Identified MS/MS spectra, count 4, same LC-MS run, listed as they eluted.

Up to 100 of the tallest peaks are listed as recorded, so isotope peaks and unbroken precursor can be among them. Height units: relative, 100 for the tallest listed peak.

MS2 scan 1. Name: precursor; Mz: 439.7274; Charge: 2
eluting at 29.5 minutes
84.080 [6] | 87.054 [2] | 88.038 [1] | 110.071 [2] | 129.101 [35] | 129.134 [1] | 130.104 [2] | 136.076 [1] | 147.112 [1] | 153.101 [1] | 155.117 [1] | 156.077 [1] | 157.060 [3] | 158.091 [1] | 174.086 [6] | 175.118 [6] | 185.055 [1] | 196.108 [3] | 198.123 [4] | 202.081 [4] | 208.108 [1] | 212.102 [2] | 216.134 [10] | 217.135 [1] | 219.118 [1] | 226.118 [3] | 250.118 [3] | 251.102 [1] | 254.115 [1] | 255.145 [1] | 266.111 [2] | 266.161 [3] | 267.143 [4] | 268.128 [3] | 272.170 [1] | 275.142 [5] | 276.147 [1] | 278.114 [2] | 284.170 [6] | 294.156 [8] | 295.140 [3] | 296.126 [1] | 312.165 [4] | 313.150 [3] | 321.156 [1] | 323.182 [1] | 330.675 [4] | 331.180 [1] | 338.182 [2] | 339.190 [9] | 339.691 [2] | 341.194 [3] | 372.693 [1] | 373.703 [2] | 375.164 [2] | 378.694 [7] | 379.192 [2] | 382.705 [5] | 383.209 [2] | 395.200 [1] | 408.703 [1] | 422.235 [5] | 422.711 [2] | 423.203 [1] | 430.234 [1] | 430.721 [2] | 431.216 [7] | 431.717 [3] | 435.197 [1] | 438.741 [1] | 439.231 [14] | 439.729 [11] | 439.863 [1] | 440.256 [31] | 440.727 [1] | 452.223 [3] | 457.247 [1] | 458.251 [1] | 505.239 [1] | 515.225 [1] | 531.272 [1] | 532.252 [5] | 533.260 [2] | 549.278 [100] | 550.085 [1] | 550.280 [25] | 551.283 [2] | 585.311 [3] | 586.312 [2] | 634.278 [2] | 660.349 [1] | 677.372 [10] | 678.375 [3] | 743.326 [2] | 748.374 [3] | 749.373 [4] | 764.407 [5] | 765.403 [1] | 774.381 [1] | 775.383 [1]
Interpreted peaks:
84.080: imm K-NH3
87.054: a1
136.076: imm Y
158.091: y1-NH3
174.086: a2
175.118: y1
185.055: b2-NH3
198.123: int. SK-H2O
202.081: b2
212.102: int. PN
216.134: int. SK
217.135: int. SK isotope
250.118: int. NY-CO
275.142: y4++
278.114: int. NY
312.165: b3-H2O
313.150: b3-NH3
321.156: y2-NH3
330.675: y5-NH3++
331.180: y5-NH3++ isotope
338.182: y2
339.190: y5++
339.691: y5++ isotope
373.703: y6-H2O++
375.164: int. PNY
382.705: y6++
383.209: y6++ isotope
430.721: prec-H2O++
431.216: prec-NH3++
431.717: prec-NH3++ isotope
435.197: y3-NH3
439.729: prec++
452.223: y3
532.252: y4-NH3
533.260: y4-NH3 isotope
549.278: y4
550.280: y4 isotope
551.283: y4 2nd isotope
660.349: y5-NH3
677.372: y5
678.375: y5 isotope
764.407: y6
Candidate: NSKPNYR
Match probability: 0.99

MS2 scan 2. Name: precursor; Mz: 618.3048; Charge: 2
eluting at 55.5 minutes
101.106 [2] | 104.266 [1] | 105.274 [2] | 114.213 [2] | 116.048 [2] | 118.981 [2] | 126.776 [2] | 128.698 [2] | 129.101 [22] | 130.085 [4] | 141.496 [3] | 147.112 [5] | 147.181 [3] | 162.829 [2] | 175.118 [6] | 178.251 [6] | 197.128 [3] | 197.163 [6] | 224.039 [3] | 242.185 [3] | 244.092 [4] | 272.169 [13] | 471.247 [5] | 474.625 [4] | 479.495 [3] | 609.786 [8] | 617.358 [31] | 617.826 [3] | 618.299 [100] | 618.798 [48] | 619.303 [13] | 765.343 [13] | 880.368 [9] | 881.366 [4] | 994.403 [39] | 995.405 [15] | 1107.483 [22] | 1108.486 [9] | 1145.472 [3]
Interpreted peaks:
101.106: a1
175.118: y1
242.185: b2
471.247: b4
609.786: prec-NH3++
618.299: prec++
618.798: prec++ isotope
619.303: prec++ 2nd isotope
765.343: y6
880.368: y7
881.366: y7 isotope
994.403: y8
995.405: y8 isotope
1107.483: y9
1108.486: y9 isotope
Candidate: KLNDSSTWER
Match probability: 0.90

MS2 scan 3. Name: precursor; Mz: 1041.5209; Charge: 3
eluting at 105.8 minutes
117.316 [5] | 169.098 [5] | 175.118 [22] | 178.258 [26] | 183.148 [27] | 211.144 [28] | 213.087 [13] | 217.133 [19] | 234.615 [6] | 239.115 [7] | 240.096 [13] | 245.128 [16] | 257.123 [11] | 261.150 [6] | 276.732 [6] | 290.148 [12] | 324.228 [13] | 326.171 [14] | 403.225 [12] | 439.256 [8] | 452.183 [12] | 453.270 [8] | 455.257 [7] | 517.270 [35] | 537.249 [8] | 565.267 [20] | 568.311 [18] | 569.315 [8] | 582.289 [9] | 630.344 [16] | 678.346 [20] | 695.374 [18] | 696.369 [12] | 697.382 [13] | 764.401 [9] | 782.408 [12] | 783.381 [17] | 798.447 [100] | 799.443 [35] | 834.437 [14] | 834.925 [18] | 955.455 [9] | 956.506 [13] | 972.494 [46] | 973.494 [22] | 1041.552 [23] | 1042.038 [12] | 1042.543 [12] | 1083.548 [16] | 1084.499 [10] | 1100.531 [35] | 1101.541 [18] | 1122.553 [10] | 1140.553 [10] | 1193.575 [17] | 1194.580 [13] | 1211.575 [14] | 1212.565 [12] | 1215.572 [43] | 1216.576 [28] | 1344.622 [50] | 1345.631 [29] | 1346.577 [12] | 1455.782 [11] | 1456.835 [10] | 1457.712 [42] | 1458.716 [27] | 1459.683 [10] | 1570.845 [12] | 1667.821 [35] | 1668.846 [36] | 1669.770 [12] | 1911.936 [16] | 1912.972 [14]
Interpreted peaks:
169.098: int. AP
175.118: y1
183.148: int. PI-CO
211.144: int. PI
213.087: int. PD
217.133: int. PF-CO
239.115: b2-H2O
240.096: b2-NH3
245.128: int. PF
257.123: b2
290.148: y2
324.228: int. PIL
326.171: int. PDL
403.225: y3
439.256: int. PDLL
452.183: b4-NH3
453.270: int. PILE
517.270: y4
565.267: b5-NH3
582.289: b5
678.346: b6-NH3
695.374: b6
764.401: b7-H2O
782.408: b7
798.447: y7
799.443: y7 isotope
834.437: y14++
955.455: y8-NH3
972.494: y8
973.494: y8 isotope
1100.531: y9
1101.541: y9 isotope
1122.553: b10-H2O
1140.553: b10
1193.575: b11-H2O
1194.580: b11-H2O isotope
1211.575: b11
1215.572: y10
1216.576: y10 isotope
1344.622: y11
1345.631: y11 isotope
1457.712: y12
1458.716: y12 isotope
1667.821: y14
1911.936: y16
Candidate: QQPDLLSEQTAPFPILEDQC[+71.0371]PALNLDR
Match probability: 0.90

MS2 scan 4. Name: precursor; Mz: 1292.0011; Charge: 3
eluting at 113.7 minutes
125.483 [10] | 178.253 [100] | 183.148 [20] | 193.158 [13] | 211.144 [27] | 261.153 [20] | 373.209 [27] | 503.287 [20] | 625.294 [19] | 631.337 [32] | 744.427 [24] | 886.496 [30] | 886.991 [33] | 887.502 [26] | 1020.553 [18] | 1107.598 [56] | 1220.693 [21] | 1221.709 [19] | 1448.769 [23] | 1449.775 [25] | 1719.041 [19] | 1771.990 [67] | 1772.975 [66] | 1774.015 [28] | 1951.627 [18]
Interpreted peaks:
183.148: int. PL-CO
211.144: int. PL
261.153: y2
373.209: b4
503.287: y4
631.337: y5
744.427: y6
886.496: y15++
886.991: y15++ isotope
1020.553: y8
1107.598: y9
1220.693: y10
1448.769: y12
1449.775: y12 isotope
1771.990: y15
Candidate: ASLTC[+71.0371]TSTTEAEIHAISESVPLLNNLSYLIQELNK
Match probability: 0.90

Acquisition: Yeast (Saccharomyces cerevisiae) strains expressing HA-tagged Tom40 or a Tom40-18 variant were compared with a pdr5-deletion strain carrying the empty p426-ADH vector, four replicates each. The design likely probes proteins associated with the mitochondrial outer membrane translocase Tom40. Sample details: organism: Saccharomyces cerevisiae. The proteins were cleaved with trypsin. Fragmentation type: HCD.